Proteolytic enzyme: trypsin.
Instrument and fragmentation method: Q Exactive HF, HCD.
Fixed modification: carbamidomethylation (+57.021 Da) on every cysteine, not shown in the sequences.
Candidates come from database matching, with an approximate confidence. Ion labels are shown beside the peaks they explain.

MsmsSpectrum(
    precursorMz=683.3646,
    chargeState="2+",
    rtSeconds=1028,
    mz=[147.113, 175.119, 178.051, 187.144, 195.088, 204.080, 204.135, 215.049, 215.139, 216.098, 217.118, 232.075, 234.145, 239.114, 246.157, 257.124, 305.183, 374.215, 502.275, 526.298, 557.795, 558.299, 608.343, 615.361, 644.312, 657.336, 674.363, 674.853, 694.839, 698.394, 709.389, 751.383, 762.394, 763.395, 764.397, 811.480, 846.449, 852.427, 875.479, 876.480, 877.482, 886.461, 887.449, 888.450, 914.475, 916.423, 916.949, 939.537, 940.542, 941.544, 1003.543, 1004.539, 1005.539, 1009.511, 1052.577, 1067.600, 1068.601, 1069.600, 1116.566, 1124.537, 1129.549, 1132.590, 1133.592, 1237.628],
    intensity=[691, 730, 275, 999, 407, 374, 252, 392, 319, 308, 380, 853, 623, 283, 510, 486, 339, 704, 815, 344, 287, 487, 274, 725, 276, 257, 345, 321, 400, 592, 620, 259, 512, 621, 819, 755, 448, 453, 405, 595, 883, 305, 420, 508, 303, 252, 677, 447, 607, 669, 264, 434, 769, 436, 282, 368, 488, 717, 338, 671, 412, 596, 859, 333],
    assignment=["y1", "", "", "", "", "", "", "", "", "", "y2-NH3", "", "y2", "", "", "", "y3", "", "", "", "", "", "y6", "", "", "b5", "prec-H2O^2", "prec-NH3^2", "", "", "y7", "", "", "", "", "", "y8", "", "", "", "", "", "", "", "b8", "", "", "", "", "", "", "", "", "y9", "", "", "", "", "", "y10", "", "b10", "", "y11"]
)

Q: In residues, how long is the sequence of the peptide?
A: The peptide is 12 residues long.

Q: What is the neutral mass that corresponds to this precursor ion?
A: 1364.715 Da, from (m/z − 1.00728) × 2.

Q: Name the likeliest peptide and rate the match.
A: {"KIDYHTGVFASK": "99%"}
Probably mixed in: ACQQLM(+15.99)LQQAR/2 at m/z 681.84, with y1 175.119, b2 232.075, y2 246.157, y3 374.215, y4 502.275, y5 615.361, y6 762.394, y7 875.479, y8 1003.543